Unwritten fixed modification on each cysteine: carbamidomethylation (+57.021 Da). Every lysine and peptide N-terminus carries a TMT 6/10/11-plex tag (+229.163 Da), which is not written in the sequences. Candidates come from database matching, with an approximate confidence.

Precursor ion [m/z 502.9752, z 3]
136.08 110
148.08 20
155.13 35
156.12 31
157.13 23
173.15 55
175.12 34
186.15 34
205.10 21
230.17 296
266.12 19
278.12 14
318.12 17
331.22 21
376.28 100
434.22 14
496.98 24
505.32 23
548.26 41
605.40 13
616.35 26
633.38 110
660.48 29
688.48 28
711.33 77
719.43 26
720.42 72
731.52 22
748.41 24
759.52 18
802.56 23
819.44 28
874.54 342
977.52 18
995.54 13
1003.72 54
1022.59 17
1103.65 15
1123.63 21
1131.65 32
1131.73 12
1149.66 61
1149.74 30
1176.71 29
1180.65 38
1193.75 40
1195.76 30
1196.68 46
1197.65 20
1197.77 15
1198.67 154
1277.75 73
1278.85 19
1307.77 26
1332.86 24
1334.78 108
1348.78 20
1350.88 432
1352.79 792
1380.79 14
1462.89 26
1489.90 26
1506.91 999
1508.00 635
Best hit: TKADQEK
P(correct): 99%
Not ruled out: n/a
PTMs: only the fixed ones
Chemical formula: C57[13C]12H118N13[15N]3O20
Calculated mass: 1505.9022 Da
Bond coverage: 6 of 6
Source protein: Elongation factor G (fusA, Q0K611)
Protein positions: 424-430
Measured neutral mass: 1505.904 Da
Order not shown by the fragments: none
Fragment ions: 376.28 y1; 505.32 y2; 633.38 y3; 748.41 y4; 819.44 y5; 1176.71 y6; 331.22 b1; 688.48 b2; 759.52 b3; 874.54 b4; 1131.65 b6; 616.35 y3-NH3; 660.48 a2; 731.52 a3; 1103.65 a6; 496.98 precursor-H2O³⁺; 1506.91 precursor; 230.17 whole tag

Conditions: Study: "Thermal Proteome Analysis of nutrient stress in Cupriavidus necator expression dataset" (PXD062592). Sample species: Cupriavidus necator H16. Experimental condition: strain: H16; material: cells. The peptides come from proteins digested with trypsin. Source instrument: Q Exactive. Processing: isotope clusters collapsed and converted to charge 1; other peaks left as measured.